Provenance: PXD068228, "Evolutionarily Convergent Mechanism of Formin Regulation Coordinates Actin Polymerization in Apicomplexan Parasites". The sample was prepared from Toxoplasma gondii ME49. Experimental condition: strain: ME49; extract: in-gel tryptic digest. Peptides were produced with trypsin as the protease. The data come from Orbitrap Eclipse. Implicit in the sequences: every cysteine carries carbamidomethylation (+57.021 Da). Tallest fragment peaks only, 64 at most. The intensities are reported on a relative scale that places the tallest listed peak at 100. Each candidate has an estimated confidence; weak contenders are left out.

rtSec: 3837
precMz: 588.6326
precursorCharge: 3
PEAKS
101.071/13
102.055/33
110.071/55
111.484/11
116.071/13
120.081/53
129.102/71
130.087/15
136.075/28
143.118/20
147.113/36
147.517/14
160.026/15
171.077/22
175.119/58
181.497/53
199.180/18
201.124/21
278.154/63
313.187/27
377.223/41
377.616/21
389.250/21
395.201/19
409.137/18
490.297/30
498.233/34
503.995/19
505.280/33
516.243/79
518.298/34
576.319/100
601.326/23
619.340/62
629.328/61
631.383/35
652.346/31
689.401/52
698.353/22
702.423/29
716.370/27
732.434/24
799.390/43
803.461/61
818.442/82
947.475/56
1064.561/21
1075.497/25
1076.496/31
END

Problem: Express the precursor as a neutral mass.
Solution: 1762.876 Da, the result of (m/z minus 1.00728) times 3.

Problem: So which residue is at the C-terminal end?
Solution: Residue: lysine (K).

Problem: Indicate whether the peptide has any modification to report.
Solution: No reportable modification.

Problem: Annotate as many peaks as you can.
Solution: 147.113 is y1 | 278.154 is y2 | 377.223 is y3 | 505.280 is y4 | 576.319 is y5 | 689.401 is y6 | 818.442 is y7 | 947.475 is y8 | 516.243 is b5 | 629.328 is b6 | 716.370 is b7 | 1075.497 is b10 | 129.102 is y1-H2O | 130.087 is y1-NH3 | 171.077 is b3-NH3++ | 498.233 is b5-H2O | 698.353 is b7-H2O | 799.390 is b8-H2O | 201.124 is int IS | 313.187 is int LAQ | 101.071 is imm. Q | 102.055 is imm. E | 1076.496 is b10 13C

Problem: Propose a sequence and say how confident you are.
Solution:
  KNDGTISTEELAQVMK: 0.99

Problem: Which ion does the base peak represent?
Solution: Identity of m/z 576.319: y5 - the last 5 residues (AQVMK), charge 1+.

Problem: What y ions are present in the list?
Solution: y1, y2, y3, y4, y5, y6, y7 and y8.